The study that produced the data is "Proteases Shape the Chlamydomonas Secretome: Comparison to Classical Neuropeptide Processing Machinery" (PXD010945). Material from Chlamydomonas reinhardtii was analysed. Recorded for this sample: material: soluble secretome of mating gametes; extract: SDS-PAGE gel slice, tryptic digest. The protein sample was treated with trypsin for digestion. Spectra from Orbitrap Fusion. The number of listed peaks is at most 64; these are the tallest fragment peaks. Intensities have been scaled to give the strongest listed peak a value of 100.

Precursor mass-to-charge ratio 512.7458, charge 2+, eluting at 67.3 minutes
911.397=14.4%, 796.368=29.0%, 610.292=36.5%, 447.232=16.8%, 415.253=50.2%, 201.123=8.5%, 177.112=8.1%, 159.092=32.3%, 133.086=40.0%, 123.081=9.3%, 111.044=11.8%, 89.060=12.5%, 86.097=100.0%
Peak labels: y(4) at 447.232, y(5) at 610.292, y(6) at 796.368, y(7) at 911.397, a(2) at 201.123, imm L/I at 86.097, imm W at 159.092
Proposed peptides:
* IDWYNSAR (prob. 0.99)
Mods: none; Formula: C46H65N13O14; Observed mass: 1023.477 Da; Order not fixed by the main ion series: N5-R8